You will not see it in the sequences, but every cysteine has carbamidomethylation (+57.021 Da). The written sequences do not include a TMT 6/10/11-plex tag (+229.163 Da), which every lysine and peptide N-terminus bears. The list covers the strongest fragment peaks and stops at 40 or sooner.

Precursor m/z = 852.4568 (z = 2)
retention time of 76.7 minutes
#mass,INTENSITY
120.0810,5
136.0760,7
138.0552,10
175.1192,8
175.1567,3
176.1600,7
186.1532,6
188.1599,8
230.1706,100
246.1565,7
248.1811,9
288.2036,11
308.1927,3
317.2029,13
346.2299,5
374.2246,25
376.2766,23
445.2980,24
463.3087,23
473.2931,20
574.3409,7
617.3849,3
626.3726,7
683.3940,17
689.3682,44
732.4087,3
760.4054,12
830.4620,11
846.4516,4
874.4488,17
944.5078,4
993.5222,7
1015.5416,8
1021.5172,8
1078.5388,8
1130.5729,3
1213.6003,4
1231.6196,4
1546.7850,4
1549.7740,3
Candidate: SGVTDANFGYSK
Confidence: 99%
Molecular formula: C70[13C]8H120N16[15N]2O24 | Calculated mass: 1702.8932 Da | Mass error: +3.4 ppm | Intensity explained: 83% | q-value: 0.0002 | Organism: Mus musculus | Order not fixed by the main ion series: none
Assignments:
- y1, 376.28
- y2, 463.31
- y3, 626.37
- y4, 683.39
- y5, 830.46
- y6, 944.51
- y7, 1015.54
- y8, 1130.57
- y9, 1231.62
- b1, 317.20
- b2, 374.22
- b3, 473.29
- b4, 574.34
- b5, 689.37
- b6, 760.41
- b7, 874.45
- b8, 1021.52
- b9, 1078.54
- y9-H2O, 1213.60
- a2, 346.23
- a3, 445.30
- a6, 732.41
- a7, 846.45
- a8, 993.52
- immonium F, 120.08
- immonium Y, 136.08
- whole tag, 230.17

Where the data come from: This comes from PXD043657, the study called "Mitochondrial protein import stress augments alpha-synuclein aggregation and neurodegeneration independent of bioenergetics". Origin (species): Mus musculus. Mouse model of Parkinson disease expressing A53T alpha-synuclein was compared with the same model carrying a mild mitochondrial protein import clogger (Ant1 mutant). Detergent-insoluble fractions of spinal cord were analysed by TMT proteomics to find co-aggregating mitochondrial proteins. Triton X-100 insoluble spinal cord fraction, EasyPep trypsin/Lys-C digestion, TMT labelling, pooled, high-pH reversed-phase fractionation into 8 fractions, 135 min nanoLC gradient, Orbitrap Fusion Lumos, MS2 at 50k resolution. Conditions of this sample: material: spinal cord, Triton X-100 insoluble fraction; extract: 0.5% Triton X-100 insoluble fraction. The peptides result from digestion with trypsin. These spectra were measured on Orbitrap Fusion Lumos.